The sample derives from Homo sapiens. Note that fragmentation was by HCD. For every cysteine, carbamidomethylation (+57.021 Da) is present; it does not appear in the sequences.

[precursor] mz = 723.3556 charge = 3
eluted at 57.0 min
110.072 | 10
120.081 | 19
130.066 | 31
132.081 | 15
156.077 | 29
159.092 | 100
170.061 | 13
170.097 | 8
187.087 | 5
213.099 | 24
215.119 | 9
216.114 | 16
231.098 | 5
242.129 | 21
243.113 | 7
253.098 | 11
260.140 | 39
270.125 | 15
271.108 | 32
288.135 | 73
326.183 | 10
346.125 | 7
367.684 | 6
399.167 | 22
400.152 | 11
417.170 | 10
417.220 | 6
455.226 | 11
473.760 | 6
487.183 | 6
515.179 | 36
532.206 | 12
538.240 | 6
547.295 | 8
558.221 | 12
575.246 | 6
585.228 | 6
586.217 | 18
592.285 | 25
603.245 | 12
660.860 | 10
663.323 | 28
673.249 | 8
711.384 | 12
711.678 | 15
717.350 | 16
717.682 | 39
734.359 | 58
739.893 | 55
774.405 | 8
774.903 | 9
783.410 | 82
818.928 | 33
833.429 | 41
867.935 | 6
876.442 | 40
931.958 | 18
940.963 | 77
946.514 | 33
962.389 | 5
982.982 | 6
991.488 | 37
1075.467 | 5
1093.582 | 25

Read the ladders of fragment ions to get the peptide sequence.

The precursor m/z of 723.3556 at charge 3+ translates to a neutral mass of 2167.045 Da.

Reading the y ions from the C-terminus, with water plus a proton (19.018) as the start:
y1 156.077: +137.059 = H
y2 213.099: +57.022 = G
y3 326.183: +113.084 = L/I
y4 455.226: +129.043 = E
y5 592.285: +137.059 = H
y6 663.323: +71.038 = A
y7 734.359: +71.036 = A
y8 833.429: +99.070 = V
y9 946.514: +113.085 = L/I
y10 1093.582: +147.068 = F
What remains between the final y ion and the whole peptide (MH+)? 1074.47 = an open gap

b ladder, starting at 1.007 for a proton, read from the N-terminus:
b2 288.135: +287.128 = a gap that fits M + R, or T + W (order open)
b4 532.206: +244.071 = a gap that fits D + E, or M(+15.99) + P (order open)
b5 603.245: +71.039 = A
b? 962.389: +359.144 = an open gap
b? 1075.467: +113.078 = L/I

These singly charged ions give only part of the sequence: {287.128}{244.071}A{359.144}LFLVAAHELGH. L is written for L/I.

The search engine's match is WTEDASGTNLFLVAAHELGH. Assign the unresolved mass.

Gap 287.128 -> WT (287.127)
Gap 244.071 -> ED (244.070)
Gap 359.144 -> SGTN (359.144)
Peptide mass: 2167.033 Da (calculated).

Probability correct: 99%
Peak annotations: 159.092: imm(W) | 783.410: y15²⁺ | 940.963: y18²⁺ | 288.135: b2 | 734.359: y7 | 739.893: y14²⁺ | 833.429: y8 | 876.442: y17²⁺ | 260.140: a2 | 717.682: precursor-NH3³⁺ | 991.488: y19²⁺ | 818.928: y16²⁺ | 946.514: y9 | 156.077: y1 | 663.323: y6 | 1093.582: y10 | 592.285: y5 | 213.099: y2 | 399.167: b3-H2O | 120.081: imm(F) | 931.958: y18-H2O²⁺ | 717.350: precursor-H2O³⁺ | 270.125: b2-H2O | 532.206: b4 | 711.384: y13²⁺ | 603.245: b5 | 455.226: y4 | 326.183: y3 | 660.860: y12²⁺ | 110.072: imm(H) | 774.903: y15-NH3²⁺ | 774.405: y15-H2O²⁺ | 547.295: y10²⁺ | 346.125: TED internal | 473.760: y9²⁺ | 982.982: y19-NH3²⁺ | 367.684: y7²⁺ | 417.220: y8²⁺ | 585.228: b5-H2O | 575.246: a5 | 867.935: y17-NH3²⁺ | 231.098: TE internal | 1075.467: b10 | 962.389: b9